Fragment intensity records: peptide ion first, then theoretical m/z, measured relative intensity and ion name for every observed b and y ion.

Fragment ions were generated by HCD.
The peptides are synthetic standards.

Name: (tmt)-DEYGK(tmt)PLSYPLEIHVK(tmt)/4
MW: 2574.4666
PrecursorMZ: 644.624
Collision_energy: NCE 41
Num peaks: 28
306.705 39 y3 2+
345.197 11 b1
363.247 4 y4 2+
376.276 100 y1
474.240 11 b2
475.344 99 y2
526.295 71 b5 2+
532.837 3 y7 2+
574.821 4 b6 2+
612.403 48 y3
631.363 28 b7 2+
637.303 6 b3
674.879 68 b8 2+
694.325 4 b4
701.419 1 y14 3+
725.487 11 y4
756.411 74 b9 2+
804.937 11 b10 2+
854.530 6 y5
861.479 22 b11 2+
926.001 24 b12 2+
967.614 3 y6
982.543 3 b13 2+
1051.582 7 b5
1064.667 4 y7
1261.719 2 b7
1348.751 2 b8
1511.815 1 b9

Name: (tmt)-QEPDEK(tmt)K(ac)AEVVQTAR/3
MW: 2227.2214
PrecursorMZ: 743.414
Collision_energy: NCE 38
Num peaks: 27
175.119 57 y1
246.156 9 y2
347.204 10 y3
358.229 67 b1
475.262 15 y4
487.271 83 b2
574.331 15 y5
584.324 4 b3
593.329 28 b6 2+
673.399 27 y6
678.382 33 b7 2+
699.351 76 b4
700.925 31 y10 2+
713.901 22 b8 2+
765.446 100 y11 2+
778.422 74 b9 2+
802.442 16 y7
822.960 3 y12 2+
827.956 48 b10 2+
871.486 70 y13 2+
873.479 30 y8
877.490 25 b11 2+
936.007 23 y14 2+
941.520 15 b12 2+
992.044 9 b13 2+
1027.562 25 b14 2+
1043.584 16 y9

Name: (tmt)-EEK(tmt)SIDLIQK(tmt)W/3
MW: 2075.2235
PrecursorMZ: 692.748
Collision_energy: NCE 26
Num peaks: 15
359.213 4 b1
466.776 5 b4 2+
488.255 3 b2
523.318 15 b5 2+
562.355 11 y2
580.832 100 b6 2+
637.374 24 b7 2+
690.414 32 y3
693.916 47 b8 2+
757.945 13 b9 2+
794.995 8 y9 2+
803.498 10 y4
859.516 9 y10 2+
916.582 53 y5
1031.609 12 y6

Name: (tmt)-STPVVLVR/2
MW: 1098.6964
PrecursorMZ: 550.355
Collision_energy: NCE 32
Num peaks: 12
175.119 87 y1
274.187 4 y2
317.202 21 b1
387.271 3 y3
418.250 27 b2
486.340 5 y4
614.371 58 b4
682.461 39 y6
713.440 100 b5
783.509 17 y7
826.524 72 b6
925.592 27 b7